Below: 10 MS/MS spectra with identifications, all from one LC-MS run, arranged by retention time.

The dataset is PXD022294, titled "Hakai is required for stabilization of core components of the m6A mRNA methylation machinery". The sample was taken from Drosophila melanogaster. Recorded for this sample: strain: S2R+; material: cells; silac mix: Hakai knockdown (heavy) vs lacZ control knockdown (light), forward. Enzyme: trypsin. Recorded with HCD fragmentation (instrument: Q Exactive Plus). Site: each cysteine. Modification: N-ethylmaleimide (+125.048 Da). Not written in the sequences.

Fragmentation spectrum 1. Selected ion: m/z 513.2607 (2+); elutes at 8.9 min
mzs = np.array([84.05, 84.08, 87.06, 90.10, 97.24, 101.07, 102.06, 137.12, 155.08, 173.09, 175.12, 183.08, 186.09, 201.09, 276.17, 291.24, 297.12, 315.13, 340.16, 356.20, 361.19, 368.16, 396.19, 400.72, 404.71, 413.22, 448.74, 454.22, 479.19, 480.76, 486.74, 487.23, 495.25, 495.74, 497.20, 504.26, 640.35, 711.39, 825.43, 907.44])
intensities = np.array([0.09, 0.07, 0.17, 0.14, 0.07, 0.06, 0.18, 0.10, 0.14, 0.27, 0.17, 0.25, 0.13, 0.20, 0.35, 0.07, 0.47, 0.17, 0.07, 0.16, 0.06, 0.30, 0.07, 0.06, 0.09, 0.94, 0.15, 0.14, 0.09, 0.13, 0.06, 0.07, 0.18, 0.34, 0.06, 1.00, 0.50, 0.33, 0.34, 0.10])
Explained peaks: y1 +R at 175.12, y2 +T at 276.17, y3 +H at 413.22, y5 +QV at 640.35, y6 +A at 711.39, y6^2+ at 356.20, y7 +N at 825.43, y8^2+ +A at 448.74, b2 +EA at 201.09, b3 +N at 315.13, y7-NH3^2+ at 404.71, b2-H2O at 183.08, b3-H2O at 297.12, b4-H2O at 368.16, b5-NH3 at 497.20, a1 at 102.06, a2 at 173.09, parent-H2O^2+ at 504.26, internal AN at 186.09, imm. E-H2O at 84.05, imm. N at 87.06, imm. Q at 101.07
Putative IDs: {"EANAQVHTR": "99%"}
Modified residues: none
Chemical formula: C41H68N16O15
Intensity explained: 77%
Cleavages seen: 7 of 8

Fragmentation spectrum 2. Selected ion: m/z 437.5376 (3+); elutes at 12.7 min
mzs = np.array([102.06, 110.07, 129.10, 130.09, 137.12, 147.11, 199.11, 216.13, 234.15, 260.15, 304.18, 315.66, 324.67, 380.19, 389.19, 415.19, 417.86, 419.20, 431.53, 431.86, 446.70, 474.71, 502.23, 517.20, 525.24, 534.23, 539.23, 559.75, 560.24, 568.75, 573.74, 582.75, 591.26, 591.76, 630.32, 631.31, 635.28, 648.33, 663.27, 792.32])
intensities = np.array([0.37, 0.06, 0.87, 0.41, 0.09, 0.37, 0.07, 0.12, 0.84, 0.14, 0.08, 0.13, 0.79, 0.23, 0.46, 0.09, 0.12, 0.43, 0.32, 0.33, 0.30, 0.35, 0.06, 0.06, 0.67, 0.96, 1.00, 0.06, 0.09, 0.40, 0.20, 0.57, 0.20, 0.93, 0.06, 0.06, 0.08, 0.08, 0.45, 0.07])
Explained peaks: y1 +K at 147.11, y2 +S at 234.15, y4^2+ +RE at 260.15, y5 +E at 648.33, y5^2+ at 324.67, y6^2+ +E at 389.19, y7^2+ +D at 446.70, b2 +RF at 304.18, b3 +D at 419.20, b4 +D at 534.23, b5 +E at 663.27, b6 +E at 792.32, b7^2+ +R at 474.71, b8^2+ +E at 539.23, b9^2+ +S at 582.75, y1-H2O at 129.10, y1-NH3 at 130.09, y2-H2O at 216.13, y5-H2O at 630.32, y5-NH3 at 631.31, y5-H2O^2+ at 315.66, y6-H2O^2+ at 380.19, y9-H2O^2+ at 568.75, b4-NH3 at 517.20, b9-H2O^2+ at 573.74, a5 at 635.28, parent-H2O^3+ at 431.53, parent-NH3^3+ at 431.86, internal EER at 415.19, internal ERES at 502.23, imm. E at 102.06
Putative IDs: {"RFDDEERESK": "99%"}
Modified residues: none
Chemical formula: C53H83N17O22
Intensity explained: 82%
Cleavages seen: 8 of 9

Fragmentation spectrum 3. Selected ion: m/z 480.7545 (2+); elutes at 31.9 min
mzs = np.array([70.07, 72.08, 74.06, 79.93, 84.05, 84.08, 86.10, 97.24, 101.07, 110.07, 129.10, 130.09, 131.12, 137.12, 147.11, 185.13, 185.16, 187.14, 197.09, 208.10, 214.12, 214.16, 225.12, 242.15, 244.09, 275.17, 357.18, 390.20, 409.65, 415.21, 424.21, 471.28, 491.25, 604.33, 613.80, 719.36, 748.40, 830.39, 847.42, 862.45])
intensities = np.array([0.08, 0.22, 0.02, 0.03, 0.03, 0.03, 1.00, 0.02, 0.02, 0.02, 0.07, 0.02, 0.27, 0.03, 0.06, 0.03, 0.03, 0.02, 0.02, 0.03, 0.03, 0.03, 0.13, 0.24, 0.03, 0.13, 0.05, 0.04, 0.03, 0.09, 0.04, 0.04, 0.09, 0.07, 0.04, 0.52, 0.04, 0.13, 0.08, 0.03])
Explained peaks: y1 +K at 147.11, y3 +GA at 275.17, y4 +D at 390.20, y5 +T at 491.25, y6 +L at 604.33, y7 +D at 719.36, y8 +Q at 847.42, y8^2+ at 424.21, b2 +LQ at 242.15, b3 +D at 357.18, y1-H2O at 129.10, y1-NH3 at 130.09, y8-NH3 at 830.39, y8-H2O^2+ at 415.21, b2-NH3 at 225.12, a2 at 214.16, internal QD at 244.09, imm. T at 74.06, imm. Q-NH3 at 84.05, imm. K-NH3 at 84.08, imm. L/I at 86.10, imm. Q at 101.07
Putative IDs: {"LQDLTDGAK": "99%"}
Modified residues: none
Chemical formula: C40H69N11O16
Intensity explained: 74%
Cleavages seen: 7 of 8

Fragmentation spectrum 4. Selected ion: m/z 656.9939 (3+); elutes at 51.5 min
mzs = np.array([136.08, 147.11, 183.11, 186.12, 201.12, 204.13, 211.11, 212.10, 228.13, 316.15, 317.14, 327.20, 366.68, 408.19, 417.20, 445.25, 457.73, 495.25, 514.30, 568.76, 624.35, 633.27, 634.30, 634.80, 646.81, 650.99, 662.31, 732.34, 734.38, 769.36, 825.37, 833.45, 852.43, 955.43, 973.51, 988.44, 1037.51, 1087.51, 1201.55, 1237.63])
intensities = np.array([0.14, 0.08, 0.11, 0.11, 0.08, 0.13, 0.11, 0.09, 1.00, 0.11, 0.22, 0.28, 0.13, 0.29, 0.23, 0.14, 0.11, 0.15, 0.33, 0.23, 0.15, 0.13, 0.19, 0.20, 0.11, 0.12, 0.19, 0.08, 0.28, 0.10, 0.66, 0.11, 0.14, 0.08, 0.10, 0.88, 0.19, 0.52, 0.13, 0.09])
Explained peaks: y1 +K at 147.11, y2 +G at 204.13, y5 +PNV at 514.30, y7 +GY at 734.38, y8 +V at 833.45, y10 +GM[Oxidation] at 1037.51, y12 +TV at 1237.63, b5 at 633.27, b5^2+ at 317.14, b6 +V at 732.34, b6^2+ at 366.68, b7^2+ +T at 417.20, b9^2+ +VG at 495.25, b10^2+ +M[Oxidation] at 568.76, b12^2+ +VG at 646.81, y2-H2O at 186.12, y10-CH4SO at 973.51, b7-H2O^2+ at 408.19, b8-H2O^2+ at 457.73, b15-NH3^2+ at 825.37, parent-H2O^3+ at 650.99, internal VT-H2O at 183.11, internal VT at 201.12, internal PN at 212.10, imm. Y at 136.08
Putative IDs: {"HTEQHVTVGM[Oxidation]VGYPNVGK": "99%"}
Modified residues: oxidation on M10
Chemical formula: C85H133N25O27S
Intensity explained: 50%
Cleavages seen: 11 of 17
Apparently also in the isolation window: INVYYNEASGGK (2+, m/z 657.82): b2 at 228.13, b3 at 327.20, y7 at 662.31, y9 at 988.44, y10 at 1087.51, y11 at 1201.55

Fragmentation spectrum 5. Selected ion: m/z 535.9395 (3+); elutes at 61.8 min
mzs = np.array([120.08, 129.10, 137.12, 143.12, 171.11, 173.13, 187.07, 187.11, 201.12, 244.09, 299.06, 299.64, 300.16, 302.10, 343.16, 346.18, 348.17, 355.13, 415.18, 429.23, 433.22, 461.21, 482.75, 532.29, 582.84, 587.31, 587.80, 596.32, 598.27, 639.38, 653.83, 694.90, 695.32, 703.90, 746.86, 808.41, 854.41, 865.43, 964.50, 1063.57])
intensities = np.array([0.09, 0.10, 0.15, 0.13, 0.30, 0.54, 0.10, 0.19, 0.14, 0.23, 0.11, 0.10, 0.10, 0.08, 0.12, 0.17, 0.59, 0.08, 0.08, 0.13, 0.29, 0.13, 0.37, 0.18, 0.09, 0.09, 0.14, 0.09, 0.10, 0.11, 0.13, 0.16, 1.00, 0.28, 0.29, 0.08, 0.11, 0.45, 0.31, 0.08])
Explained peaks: y3 +GNR at 346.18, y4 +D at 461.21, y5 +H at 598.27, y5^2+ at 299.64, y6 +P at 695.32, y6^2+ at 348.17, y7 +L at 808.41, y8 +G at 865.43, y8^2+ at 433.22, y9 +V at 964.50, y9^2+ at 482.75, y10 +V at 1063.57, y10^2+ at 532.29, y11^2+ +Q at 596.32, y12^2+ +D at 653.83, y14^2+ +GE at 746.86, b2 +LG at 171.11, b3 +E at 300.16, b4 +D at 415.18, y11-H2O^2+ at 587.31, y11-NH3^2+ at 587.80, a2 at 143.12, internal GE at 187.07, internal DQ at 244.09, internal GED at 302.10, internal DQV at 343.16
Putative IDs: {"LGEDQVVGLPHDGNR": "99%"}
Modified residues: none
Chemical formula: C67H108N22O24
Intensity explained: 72%
Cleavages seen: 12 of 14

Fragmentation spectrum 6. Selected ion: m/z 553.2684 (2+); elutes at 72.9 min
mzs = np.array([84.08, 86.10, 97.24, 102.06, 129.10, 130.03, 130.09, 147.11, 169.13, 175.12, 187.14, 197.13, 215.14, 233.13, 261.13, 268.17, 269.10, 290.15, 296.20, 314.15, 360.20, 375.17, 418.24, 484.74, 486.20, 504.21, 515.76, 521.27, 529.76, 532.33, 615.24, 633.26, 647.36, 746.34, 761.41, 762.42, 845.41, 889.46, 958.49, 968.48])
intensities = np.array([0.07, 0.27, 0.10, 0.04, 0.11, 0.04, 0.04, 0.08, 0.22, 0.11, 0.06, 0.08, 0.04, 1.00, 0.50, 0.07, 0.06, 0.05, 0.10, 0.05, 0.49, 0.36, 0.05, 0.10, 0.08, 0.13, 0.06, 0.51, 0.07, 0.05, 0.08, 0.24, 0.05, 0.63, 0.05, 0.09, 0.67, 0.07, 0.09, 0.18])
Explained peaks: y1 +K at 147.11, y2 +C at 375.17, y3 +E at 504.21, y4 +E at 633.26, y5 +I at 746.34, y6 +V at 845.41, y7 +L at 958.49, b2 +M[Oxidation]L at 261.13, b3 +V at 360.20, y1-H2O at 129.10, y1-NH3 at 130.09, y3-H2O at 486.20, y4-H2O at 615.24, b2-CH4SO at 197.13, b3-CH4SO at 296.20, a2 at 233.13, parent-CH4SO^2+ at 521.27, imm. K-NH3 at 84.08, imm. L/I at 86.10, imm. E at 102.06
Putative IDs: {"M[Oxidation]LVIEECK": "99%"}
Modified residues: oxidation on M1
Chemical formula: C47H80N10O16S2
Intensity explained: 78%
Cleavages seen: 7 of 7

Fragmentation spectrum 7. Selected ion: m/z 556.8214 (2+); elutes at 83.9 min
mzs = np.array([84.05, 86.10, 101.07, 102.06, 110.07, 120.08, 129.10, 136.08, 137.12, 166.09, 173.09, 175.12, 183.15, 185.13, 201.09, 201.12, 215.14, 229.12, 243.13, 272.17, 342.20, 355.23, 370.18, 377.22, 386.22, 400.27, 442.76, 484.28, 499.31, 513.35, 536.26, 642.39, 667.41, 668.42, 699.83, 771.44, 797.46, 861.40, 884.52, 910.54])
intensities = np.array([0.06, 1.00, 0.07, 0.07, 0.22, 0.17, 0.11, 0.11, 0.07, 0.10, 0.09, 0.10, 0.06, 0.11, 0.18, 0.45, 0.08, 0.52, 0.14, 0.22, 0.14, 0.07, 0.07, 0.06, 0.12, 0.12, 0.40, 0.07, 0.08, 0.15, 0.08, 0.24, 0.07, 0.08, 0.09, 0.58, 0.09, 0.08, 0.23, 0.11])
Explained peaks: y1 +R at 175.12, y2 +P at 272.17, y3 +K at 400.27, y4 +L at 513.35, y5 +E at 642.39, y6 +E at 771.44, y6^2+ at 386.22, y7 +I at 884.52, y7^2+ at 442.76, y8^2+ +L at 499.31, b2 +DL at 229.12, b3 +I at 342.20, y6-H2O^2+ at 377.22, a2 at 201.12, internal IE-CO at 215.14, internal IE at 243.13, imm. E-H2O at 84.05, imm. L/I at 86.10, imm. E at 102.06
Putative IDs: {"DLIEELKPR": "99%"}
Modified residues: none
Chemical formula: C49H85N13O16
Intensity explained: 70%
Cleavages seen: 8 of 8

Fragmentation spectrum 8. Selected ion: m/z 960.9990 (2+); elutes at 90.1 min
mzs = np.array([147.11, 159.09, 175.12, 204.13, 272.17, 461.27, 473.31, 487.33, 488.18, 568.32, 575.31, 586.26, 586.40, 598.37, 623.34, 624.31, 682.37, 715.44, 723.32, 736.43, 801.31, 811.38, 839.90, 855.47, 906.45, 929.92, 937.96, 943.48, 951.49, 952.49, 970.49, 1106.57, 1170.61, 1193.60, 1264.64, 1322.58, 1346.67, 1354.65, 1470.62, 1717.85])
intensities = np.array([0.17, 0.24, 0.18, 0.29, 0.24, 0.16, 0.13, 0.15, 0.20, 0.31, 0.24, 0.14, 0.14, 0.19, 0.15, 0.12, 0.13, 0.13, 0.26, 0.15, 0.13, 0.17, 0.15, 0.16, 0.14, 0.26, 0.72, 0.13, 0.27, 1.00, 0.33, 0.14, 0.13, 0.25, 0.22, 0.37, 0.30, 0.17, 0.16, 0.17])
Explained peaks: y1 +K at 147.11, y2 +G at 204.13, y5 +GTV at 461.27, y6 +N at 575.31, y9 +NYV at 951.49, b8 at 855.47, b9 +D at 970.49, b11^2+ +NY at 624.31, b12 +V at 1346.67, b16 at 1717.85, parent-NH3^2+ at 952.49
Putative IDs: {"RAEISNAIDNYVNGTVGK": "90%"}
Modified residues: none
Chemical formula: C81H133N25O29
Intensity explained: 35%
Cleavages seen: 7 of 17

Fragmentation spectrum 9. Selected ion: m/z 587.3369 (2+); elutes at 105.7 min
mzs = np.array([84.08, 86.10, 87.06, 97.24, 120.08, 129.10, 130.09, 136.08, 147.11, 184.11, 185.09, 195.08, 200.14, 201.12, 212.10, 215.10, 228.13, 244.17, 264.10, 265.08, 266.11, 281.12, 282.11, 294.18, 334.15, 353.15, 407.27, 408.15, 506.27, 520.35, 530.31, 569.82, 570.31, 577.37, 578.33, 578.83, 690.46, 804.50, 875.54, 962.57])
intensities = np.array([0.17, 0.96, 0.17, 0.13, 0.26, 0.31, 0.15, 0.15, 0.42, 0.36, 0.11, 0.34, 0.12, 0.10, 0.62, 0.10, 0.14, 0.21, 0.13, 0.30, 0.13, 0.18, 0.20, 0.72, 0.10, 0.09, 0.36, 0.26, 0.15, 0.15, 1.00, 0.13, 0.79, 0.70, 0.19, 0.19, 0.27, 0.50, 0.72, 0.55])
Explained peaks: y1 +K at 147.11, y2 +F at 294.18, y3 +I at 407.27, y4 +L at 520.35, y5 +G at 577.37, y6 +L at 690.46, y7 +N at 804.50, y8 +A at 875.54, y9 +S at 962.57, y10^2+ +P at 530.31, b2 +NP at 212.10, y1-H2O at 129.10, y1-NH3 at 130.09, b2-NH3 at 195.08, b3-H2O at 281.12, b3-NH3 at 282.11, b4-NH3 at 353.15, a1 at 87.06, a2 at 184.11, parent-H2O^2+ at 578.33, internal PS at 185.09, internal NL-CO at 200.14, internal NL at 228.13, imm. K-NH3 at 84.08, imm. L/I at 86.10, imm. F at 120.08, parent-H2O^2+ 13C at 578.83
Putative IDs: {"NPSANLGLIFK": "99%"}
Modified residues: none
Chemical formula: C54H88N14O15
Intensity explained: 79%
Cleavages seen: 10 of 10

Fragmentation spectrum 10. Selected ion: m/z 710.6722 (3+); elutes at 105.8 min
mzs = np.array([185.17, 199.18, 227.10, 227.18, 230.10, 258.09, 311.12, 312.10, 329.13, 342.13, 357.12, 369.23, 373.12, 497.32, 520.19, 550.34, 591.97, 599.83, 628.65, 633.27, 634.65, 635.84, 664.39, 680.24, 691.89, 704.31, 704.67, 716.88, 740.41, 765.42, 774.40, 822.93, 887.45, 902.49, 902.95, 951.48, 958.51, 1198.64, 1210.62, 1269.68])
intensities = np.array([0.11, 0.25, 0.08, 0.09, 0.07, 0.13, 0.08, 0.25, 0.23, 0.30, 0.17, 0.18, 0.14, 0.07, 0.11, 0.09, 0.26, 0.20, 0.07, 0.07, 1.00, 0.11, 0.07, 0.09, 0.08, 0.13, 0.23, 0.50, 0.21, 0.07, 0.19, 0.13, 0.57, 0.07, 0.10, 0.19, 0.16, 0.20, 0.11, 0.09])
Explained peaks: y3 +PPR at 369.23, y4 +K at 497.32, y7 +GGE at 740.41, y9 +AF at 958.51, y13^2+ at 716.88, y14^2+ +D at 774.40, y16^2+ +PE at 887.45, y16^3+ at 591.97, b2 +QC at 357.12, b5-H2O at 680.24, a2 at 329.13, parent-H2O^3+ at 704.67, internal PED at 342.13
Putative IDs: {"QCPEDPYTLAFGGEKPPR": "90%"}
Modified residues: only the fixed ones
Chemical formula: C95H140N24O30S
Intensity explained: 44%
Cleavages seen: 7 of 17